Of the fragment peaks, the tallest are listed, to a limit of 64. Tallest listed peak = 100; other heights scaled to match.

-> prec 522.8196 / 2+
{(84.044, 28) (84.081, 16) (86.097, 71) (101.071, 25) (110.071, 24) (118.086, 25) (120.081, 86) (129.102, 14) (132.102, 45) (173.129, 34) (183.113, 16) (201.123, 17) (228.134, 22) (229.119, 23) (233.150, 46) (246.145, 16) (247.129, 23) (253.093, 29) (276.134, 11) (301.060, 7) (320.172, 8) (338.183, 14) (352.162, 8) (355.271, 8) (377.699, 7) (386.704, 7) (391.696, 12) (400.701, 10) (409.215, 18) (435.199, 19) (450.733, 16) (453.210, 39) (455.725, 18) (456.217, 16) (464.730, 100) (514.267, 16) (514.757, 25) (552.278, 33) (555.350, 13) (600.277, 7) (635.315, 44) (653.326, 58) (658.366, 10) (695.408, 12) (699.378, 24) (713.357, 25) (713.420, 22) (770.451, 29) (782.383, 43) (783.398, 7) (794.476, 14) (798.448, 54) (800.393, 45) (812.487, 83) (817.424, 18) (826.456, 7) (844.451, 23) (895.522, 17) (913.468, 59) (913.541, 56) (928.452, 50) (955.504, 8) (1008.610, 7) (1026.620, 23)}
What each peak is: 84.04 (imm E-H2O), 84.08 (imm K-NH3), 86.10 (imm L/I), 132.10 (y1), 233.15 (y2), 355.27 (b3), 555.35 (b5), 695.41 (b7-H2O), 713.42 (b7), 794.48 (b8-H2O), 812.49 (b8), 895.52 (b9-H2O), 913.54 (b9)
ID: KLIAEGTVTL (99%)
Modifications: none; Precursor error: +1.9 ppm; Share of listed intensity explained: 25%; Bond coverage: 5 of 9; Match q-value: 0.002; From protein: 2-oxoglutarate dehydrogenase-like, mitochondrial (OGDHL, Q9ULD0); Location: 530-539; Species: Homo sapiens
Probable second peptide in the scan: SIHDVTFQV (2+, m/z 523.27): 118.09 (y1), 201.12 (b2), 246.15 (y2), 338.18 (b3), 453.21 (b4), 552.28 (b5), 653.33 (b6), 800.39 (b7), 928.45 (b8)

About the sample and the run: Sample from Homo sapiens. Sample conditions: run type: fraction series; strain: SK-N-MC expressing HLA-A*02:01; material: cells; health: Ewing sarcoma; treatment: untreated; extract: HLA class I peptides (bb7.2 immunoprecipitation); fraction: 1. Digestion enzyme: none used. For these measurements the instrument was Orbitrap Fusion.